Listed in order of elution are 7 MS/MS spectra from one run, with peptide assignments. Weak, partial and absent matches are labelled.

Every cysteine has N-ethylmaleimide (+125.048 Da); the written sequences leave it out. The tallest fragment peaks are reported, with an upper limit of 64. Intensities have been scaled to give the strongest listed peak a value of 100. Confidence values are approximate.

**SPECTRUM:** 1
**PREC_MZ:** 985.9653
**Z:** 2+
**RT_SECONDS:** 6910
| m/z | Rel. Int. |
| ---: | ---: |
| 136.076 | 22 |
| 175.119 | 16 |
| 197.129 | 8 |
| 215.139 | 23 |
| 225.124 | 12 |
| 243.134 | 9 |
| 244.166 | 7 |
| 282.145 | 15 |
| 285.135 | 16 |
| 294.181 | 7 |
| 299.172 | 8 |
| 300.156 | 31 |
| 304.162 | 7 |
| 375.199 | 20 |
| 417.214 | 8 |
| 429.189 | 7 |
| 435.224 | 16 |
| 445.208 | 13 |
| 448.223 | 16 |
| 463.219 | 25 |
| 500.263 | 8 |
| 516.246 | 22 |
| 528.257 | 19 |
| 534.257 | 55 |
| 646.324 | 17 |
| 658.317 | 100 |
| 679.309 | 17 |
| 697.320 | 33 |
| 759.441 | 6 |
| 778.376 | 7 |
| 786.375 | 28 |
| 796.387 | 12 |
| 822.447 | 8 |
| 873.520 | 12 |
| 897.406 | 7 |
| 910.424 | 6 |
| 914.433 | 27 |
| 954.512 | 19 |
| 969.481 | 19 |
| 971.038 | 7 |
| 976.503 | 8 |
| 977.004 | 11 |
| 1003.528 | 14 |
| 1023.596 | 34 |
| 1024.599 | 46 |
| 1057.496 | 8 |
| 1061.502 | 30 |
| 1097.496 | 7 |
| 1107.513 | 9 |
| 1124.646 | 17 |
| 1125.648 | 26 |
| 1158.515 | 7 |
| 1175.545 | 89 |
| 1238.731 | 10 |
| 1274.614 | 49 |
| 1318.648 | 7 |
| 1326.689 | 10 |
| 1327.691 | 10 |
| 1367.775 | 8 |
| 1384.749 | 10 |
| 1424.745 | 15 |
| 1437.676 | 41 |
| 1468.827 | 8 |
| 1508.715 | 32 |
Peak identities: 658.317 [y6+], 1175.545 [y10+], 534.257 [b5+], 1274.614 [y11+], 1437.676 [y12+], 697.320 [b6+], 1508.715 [y13+], 300.156 [b3+], 1061.502 [y9+], 786.375 [y7+], 914.433 [y8+], 463.219 [b4+], 215.139 [a2+], 136.076 [Imm-Y], 516.246 [b5-H2O+], 375.199 [y3+], 679.309 [b6-H2O+], 435.224 [a4+], 448.223 [int AYVN], 175.119 [y1+], 282.145 [b3-H2O+], 445.208 [b4-H2O+], 225.124 [b2-H2O+], 796.387 [b7+], 243.134 [b2+], 1057.496 [b9+], 778.376 [b7-H2O+], 304.162 [y2+], 1158.515 [y10-NH3+], 897.406 [y8-NH3+], 910.424 [b8+]
Likeliest peptide: [+42.0106]-SLGYAYVNFQQPADAER (toss-up, 60%)
Observed mass: 1969.916 Da

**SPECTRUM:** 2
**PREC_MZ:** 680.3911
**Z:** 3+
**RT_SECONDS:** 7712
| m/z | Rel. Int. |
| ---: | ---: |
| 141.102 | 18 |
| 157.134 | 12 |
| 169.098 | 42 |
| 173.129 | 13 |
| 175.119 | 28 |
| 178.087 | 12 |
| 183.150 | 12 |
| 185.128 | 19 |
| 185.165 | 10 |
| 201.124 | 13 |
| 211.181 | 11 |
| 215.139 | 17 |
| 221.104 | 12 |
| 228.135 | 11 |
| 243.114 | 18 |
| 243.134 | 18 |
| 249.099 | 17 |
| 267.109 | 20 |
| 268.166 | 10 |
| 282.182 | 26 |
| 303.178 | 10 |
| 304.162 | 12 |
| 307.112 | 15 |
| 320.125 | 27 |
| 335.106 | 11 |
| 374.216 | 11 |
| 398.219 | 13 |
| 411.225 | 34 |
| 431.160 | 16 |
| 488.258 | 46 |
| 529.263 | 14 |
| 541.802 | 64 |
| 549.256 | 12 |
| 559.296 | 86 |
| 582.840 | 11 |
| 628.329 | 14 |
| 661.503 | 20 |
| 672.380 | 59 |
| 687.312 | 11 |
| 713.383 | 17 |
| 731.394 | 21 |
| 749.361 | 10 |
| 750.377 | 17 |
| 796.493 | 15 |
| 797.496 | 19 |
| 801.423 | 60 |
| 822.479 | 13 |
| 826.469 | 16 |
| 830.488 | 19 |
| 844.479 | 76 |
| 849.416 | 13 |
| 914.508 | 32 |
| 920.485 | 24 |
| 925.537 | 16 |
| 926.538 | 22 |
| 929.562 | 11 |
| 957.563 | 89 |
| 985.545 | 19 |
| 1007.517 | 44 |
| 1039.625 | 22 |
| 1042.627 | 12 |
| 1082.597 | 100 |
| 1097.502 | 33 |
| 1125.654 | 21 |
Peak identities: 1082.597 [y10+], 957.563 [b9+], 559.296 [y5+], 844.479 [b8+], 541.802 [y10++], 801.423 [y7+], 672.380 [y6+], 488.258 [y4+], 169.098 [int PA], 411.225 [int PALE], 914.508 [y8+], 175.119 [y1+], 282.182 [int IPA], 1125.654 [b11+], 731.394 [b7+], 985.545 [y9+], 185.128 [int AL], 243.134 [int LE], 141.102 [int PA-CO], 713.383 [b7-H2O+], 215.139 [int LE-CO], 826.469 [b8-H2O+], 201.124 [int IS], 173.129 [int IS-CO], 157.134 [int AL-CO], 374.216 [y3+], 303.178 [y2+]
Likeliest peptide: KISSVQ[+0.9840]SIIPALELANAQR (very likely, 90%)
Calculated monoisotopic mass: 2038.1423 Da
Mass error: +4.5 ppm
Bond coverage: 12 of 18
Species: Drosophila melanogaster
Observed mass: 2038.151 Da
Residues the ladder does not order: K1-S7

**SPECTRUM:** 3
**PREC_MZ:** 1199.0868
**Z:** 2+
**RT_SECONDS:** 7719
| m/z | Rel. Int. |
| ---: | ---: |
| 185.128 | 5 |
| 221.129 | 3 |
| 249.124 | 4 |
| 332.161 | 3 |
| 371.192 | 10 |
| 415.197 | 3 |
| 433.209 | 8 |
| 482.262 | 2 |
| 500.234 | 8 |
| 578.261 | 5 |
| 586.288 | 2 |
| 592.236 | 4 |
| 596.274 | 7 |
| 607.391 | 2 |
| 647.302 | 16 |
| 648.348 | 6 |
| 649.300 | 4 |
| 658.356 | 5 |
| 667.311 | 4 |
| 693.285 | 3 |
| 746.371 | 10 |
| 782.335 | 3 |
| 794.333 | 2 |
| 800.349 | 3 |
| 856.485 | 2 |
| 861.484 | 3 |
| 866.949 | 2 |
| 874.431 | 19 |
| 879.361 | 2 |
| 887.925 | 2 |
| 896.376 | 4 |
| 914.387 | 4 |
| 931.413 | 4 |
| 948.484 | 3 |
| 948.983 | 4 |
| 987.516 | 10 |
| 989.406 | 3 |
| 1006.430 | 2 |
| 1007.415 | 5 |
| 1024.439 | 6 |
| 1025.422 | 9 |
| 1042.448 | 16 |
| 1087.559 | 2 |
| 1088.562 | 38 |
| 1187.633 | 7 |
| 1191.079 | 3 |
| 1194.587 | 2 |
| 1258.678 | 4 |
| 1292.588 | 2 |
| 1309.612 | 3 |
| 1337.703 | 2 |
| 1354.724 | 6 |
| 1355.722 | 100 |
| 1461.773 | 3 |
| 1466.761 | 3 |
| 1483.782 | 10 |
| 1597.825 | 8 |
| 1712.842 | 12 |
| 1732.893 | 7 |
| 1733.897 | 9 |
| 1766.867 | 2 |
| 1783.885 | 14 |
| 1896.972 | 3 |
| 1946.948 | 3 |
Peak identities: 1355.722 [y12+], 1088.562 [y9+], 874.431 [y7+], 1042.448 [b9+], 647.302 [y5+], 1783.885 [y16+], 1712.842 [y15+], 987.516 [y8+], 371.192 [y3+], 1483.782 [y13+], 746.371 [y6+], 1025.422 [b9-NH3+], 1597.825 [y14+], 500.234 [y4+], 433.209 [b4-H2O+], 1187.633 [y10+], 596.274 [b5-H2O+], 1024.439 [b9-H2O+], 185.128 [y1+], 1258.678 [y11+], 896.376 [b8-H2O+], 914.387 [b8+], 249.124 [b2+], 667.311 [b6-H2O+], 800.349 [b7+], 1946.948 [y17+], 1309.612 [b12+], 221.129 [a2+], 1466.761 [y13-NH3+], 332.161 [b3-H2O+], 782.335 [b7-H2O+], 1337.703 [y12-H2O+], 1292.588 [b12-NH3+], 1766.867 [y16-NH3+]
Likeliest peptide: TFTTYADNQPAVTIQVFEGER[+10.0083] (near certain, 99%)
Calculated monoisotopic mass: 2396.1524 Da
Mass error: +2.8 ppm
Bond coverage: 17 of 20
Species: Drosophila melanogaster
Observed mass: 2396.159 Da
Residues the ladder does not order: T1-F2, G19-E20

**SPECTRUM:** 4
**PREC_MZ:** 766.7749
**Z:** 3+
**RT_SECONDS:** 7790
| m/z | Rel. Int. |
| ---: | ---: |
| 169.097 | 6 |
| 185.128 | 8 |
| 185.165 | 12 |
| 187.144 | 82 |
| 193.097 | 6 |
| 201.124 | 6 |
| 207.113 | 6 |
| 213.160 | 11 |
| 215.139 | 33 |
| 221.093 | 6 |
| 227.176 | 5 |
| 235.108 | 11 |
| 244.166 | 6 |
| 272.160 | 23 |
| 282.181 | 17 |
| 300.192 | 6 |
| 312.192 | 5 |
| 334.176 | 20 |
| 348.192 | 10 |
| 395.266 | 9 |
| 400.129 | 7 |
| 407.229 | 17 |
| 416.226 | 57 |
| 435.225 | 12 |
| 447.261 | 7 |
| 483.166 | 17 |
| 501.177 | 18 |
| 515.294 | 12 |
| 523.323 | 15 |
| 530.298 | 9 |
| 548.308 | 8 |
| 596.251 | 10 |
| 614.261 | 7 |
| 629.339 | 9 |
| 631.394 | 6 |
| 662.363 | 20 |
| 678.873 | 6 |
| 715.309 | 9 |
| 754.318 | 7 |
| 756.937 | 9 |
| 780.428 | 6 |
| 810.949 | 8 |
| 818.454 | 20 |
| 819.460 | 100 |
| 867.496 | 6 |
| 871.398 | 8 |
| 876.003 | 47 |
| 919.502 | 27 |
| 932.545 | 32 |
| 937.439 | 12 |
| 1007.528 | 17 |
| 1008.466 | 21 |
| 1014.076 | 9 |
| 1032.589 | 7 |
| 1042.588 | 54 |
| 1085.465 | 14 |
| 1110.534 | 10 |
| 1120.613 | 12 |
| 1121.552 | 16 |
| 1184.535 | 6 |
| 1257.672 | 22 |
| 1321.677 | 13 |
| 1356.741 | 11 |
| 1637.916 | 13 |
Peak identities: 819.460 [y14++], 187.144 [a2+], 1042.588 [y18++], 876.003 [y15++], 215.139 [b2+], 932.545 [y16++], 272.160 [b3+], 1257.672 [y10+], 334.176 [int LGY], 282.181 [int LPA], 1007.528 [y8+], 407.229 [a4+], 523.323 [y4+], 1637.916 [y14+], 185.165 [int IV-CO], 1120.613 [y9+], 435.225 [b4+], 213.160 [int IV], 1356.741 [y11+], 395.266 [int ILPA], 1014.076 [y17++], 629.339 [y10++], 530.298 [b5-H2O+], 185.128 [y1+], 548.308 [b5+], 810.949 [y14-NH3++], 447.261 [int LGYI], 193.097 [int GY-CO], 169.097 [int PA], 221.093 [int GY], 244.166 [a3+], 631.394 [int PAIVHI], 678.873 [y11++], 867.496 [y15-NH3++], 227.176 [int IL]
Likeliest peptide: TLGYILPAIVHINNQQPLQR[+10.0083] (near certain, 99%)
Calculated monoisotopic mass: 2297.2884 Da
Mass error: +6.3 ppm
Bond coverage: 11 of 19
Observed mass: 2297.303 Da
Residues the ladder does not order: T1-L2, P7-I9, N13-Q16, P17-Q19

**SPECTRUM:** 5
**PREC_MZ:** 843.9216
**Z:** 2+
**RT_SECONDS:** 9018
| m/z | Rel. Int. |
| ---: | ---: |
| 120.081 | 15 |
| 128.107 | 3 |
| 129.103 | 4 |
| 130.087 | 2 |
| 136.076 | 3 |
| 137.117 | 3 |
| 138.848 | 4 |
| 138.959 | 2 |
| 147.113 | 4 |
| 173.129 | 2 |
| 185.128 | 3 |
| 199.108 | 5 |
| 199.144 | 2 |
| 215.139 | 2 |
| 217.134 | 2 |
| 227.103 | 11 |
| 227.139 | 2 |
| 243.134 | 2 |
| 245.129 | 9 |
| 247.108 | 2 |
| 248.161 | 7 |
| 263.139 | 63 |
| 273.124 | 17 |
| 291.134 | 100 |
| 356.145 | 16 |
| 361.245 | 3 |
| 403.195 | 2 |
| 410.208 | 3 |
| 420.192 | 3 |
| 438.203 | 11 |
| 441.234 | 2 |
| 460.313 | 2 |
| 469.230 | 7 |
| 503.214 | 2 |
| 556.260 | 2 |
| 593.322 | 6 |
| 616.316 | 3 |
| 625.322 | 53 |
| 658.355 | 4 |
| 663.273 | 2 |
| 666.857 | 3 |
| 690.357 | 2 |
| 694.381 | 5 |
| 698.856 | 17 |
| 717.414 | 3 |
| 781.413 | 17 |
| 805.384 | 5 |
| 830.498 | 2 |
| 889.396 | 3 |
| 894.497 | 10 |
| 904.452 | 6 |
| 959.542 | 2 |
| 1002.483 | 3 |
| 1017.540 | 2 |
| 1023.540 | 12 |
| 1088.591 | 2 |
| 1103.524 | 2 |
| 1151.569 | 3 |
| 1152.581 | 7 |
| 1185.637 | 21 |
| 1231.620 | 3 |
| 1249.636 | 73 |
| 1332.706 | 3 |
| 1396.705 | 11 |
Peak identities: 291.134 [b2+], 1249.636 [y11+], 263.139 [a2+], 625.322 [y11++], 1185.637 [y11-CH4SO+], 781.413 [y7+], 273.124 [b2-H2O+], 698.856 [y12++], 356.145 [int PEE], 120.081 [Imm-F], 1023.540 [y9+], 227.103 [int PE], 1396.705 [y12+], 438.203 [b3+], 894.497 [y8+], 245.129 [int FP], 469.230 [int PEEI], 1152.581 [y10+], 248.161 [y2+], 593.322 [y11-CH4SO++], 694.381 [y6+], 199.108 [int PE-CO], 147.113 [y1+], 129.103 [y1-H2O+], 361.245 [y3+], 420.192 [b3-H2O+], 616.316 [y11-H2O++], 717.414 [y7-CH4SO+], 1332.706 [y12-CH4SO+], 410.208 [a3+], 666.857 [y12-CH4SO++], 1231.620 [y11-H2O+], 217.134 [int FP-CO], 830.498 [y8-CH4SO+], 959.542 [y9-CH4SO+], 460.313 [y4+], 130.087 [y1-NH3+], 503.214 [int FPEE], 556.260 [int PEEIS], 1088.591 [y10-CH4SO+], 215.139 [int LT], 243.134 [int EI]
Likeliest peptide: [+42.0106]-TFFPEEISSM[+15.9949]VLTK (likely, 70%)
Observed mass: 1685.829 Da

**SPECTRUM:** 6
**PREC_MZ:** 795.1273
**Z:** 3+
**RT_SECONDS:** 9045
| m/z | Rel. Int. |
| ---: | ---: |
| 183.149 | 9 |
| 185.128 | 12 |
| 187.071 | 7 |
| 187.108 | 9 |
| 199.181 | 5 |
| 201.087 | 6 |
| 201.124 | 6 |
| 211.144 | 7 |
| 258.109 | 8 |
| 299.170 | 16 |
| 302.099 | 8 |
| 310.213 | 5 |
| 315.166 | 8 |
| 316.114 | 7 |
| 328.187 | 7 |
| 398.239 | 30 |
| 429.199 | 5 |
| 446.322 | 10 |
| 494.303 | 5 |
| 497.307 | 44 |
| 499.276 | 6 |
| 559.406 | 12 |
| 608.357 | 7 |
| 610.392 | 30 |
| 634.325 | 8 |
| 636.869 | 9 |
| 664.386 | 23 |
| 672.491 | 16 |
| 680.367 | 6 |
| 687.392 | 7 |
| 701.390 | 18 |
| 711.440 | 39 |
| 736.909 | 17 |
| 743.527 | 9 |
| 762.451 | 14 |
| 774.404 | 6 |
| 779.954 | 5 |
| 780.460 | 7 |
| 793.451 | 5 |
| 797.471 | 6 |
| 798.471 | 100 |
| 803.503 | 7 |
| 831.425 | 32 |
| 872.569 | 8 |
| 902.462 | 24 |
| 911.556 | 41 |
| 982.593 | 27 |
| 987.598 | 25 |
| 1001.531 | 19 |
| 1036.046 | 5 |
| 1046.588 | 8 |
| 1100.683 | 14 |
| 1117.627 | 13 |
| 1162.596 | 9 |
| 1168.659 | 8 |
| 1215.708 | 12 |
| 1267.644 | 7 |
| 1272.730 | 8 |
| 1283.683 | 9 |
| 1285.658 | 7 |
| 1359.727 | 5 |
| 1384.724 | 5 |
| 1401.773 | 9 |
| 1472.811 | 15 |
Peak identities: 798.471 [y7+], 497.307 [y4+], 911.556 [y8+], 711.440 [y6+], 610.392 [y5+], 398.239 [y3+], 982.593 [y9+], 987.598 [b9+], 701.390 [b13++], 736.909 [b14++], 299.170 [y2+], 672.491 [b6+], 1472.811 [b14+], 1100.683 [b10+], 185.128 [y1+], 559.406 [b5+], 1215.708 [b11+], 446.322 [b4+], 636.869 [b12++], 1283.683 [y12+], 1401.773 [b13+], 183.149 [int PL-CO], 743.527 [b7+], 302.099 [int DGE], 1168.659 [y11+], 872.569 [b8+], 258.109 [int GEA], 1272.730 [b12+], 608.357 [b11++], 187.071 [int GE], 780.460 [y7-H2O+], 211.144 [int PL], 316.114 [int AED], 201.124 [int LS], 201.087 [int AE], 494.303 [b9++], 793.451 [b15++], 310.213 [int PLV], 429.199 [int IAED]
Likeliest peptide: K[+8.0142]PLVIIAEDIDGEALSTLVVNR[+10.0083] (near certain, 99%)
Calculated monoisotopic mass: 2382.3489 Da
Mass error: +4.7 ppm
Bond coverage: 18 of 21
Species: Drosophila melanogaster
Observed mass: 2382.360 Da
Residues the ladder does not order: K1-V4

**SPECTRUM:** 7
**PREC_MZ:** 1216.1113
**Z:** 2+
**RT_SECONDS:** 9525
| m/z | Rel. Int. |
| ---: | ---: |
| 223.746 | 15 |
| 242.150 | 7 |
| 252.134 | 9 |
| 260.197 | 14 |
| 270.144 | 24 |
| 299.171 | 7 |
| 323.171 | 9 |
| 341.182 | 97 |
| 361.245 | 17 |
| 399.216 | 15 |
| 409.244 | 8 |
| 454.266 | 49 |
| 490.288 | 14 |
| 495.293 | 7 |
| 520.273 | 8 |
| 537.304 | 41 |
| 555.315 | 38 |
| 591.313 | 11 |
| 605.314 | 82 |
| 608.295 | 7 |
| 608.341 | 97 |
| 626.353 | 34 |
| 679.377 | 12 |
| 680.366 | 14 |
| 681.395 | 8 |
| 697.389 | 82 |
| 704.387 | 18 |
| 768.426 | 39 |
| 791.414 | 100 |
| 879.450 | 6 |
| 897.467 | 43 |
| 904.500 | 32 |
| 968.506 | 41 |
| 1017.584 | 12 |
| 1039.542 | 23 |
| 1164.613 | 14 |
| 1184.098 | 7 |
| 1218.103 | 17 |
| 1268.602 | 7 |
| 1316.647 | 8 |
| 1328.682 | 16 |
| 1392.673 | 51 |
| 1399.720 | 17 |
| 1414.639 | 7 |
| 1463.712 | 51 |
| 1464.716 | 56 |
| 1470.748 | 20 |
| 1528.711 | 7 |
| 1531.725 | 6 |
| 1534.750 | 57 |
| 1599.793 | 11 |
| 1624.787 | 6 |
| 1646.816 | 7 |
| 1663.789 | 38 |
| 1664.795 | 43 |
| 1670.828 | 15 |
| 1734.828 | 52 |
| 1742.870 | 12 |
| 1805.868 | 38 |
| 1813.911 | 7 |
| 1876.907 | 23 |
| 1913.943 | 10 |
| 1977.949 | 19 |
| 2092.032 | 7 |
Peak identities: 791.414 [y7+], 341.182 [b3+], 608.341 [b6-H2O+], 605.314 [y5+], 697.389 [b7+], 1534.750 [y13+], 1464.716 [y12+ isotope], 1734.828 [y15+], 1392.673 [y11+], 1463.712 [y12+], 454.266 [b4+], 1664.795 [y14+ isotope], 897.467 [b9+], 537.304 [b5-H2O+], 968.506 [b10+], 768.426 [b8+], 1663.789 [y14+], 555.315 [b5+], 1805.868 [y16+], 626.353 [b6+], 904.500 [y8+], 270.144 [b2+], 1876.907 [y17+], 1039.542 [b11+], 1470.748 [y13-CH4SO+], 1977.949 [y18+], 704.387 [y6+], 361.245 [y3+], 1399.720 [y12-CH4SO+], 1328.682 [y11-CH4SO+], 1670.828 [y15-CH4SO+], 490.288 [y4+], 680.366 [b7-NH3+], 1164.613 [y10+], 260.197 [y2+], 679.377 [b7-H2O+], 1017.584 [y9+], 1599.793 [y14-CH4SO+], 1913.943 [y18-CH4SO+], 323.171 [b3-H2O+], 252.134 [b2-H2O+], 242.150 [a2+], 1414.639 [b13+], 299.171 [int NAL], 879.450 [b9-H2O+]
Likeliest peptide: [+42.0106]-INALTAAAEAACM[+15.9949]ILSVDETIK (very likely, 85%)
Calculated monoisotopic mass: 2430.2022 Da
Mass error: +2.4 ppm
Bond coverage: 19 of 21
Species: Drosophila melanogaster
Observed mass: 2430.208 Da
Residues the ladder does not order: I1-N2, I21-K22

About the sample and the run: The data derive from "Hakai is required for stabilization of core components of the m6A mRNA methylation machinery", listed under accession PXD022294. Material from Drosophila melanogaster was analysed. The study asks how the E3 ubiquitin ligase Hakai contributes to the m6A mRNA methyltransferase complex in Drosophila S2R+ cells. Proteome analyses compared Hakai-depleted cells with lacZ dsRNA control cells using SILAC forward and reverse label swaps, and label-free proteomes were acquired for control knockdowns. Sample details: strain: S2R+; material: cells; silac mix: Hakai knockdown (heavy) vs lacZ control knockdown (light), forward. Enzymatic digestion was performed using trypsin. Tandem mass spectra were obtained on Q Exactive Plus by means of HCD fragmentation.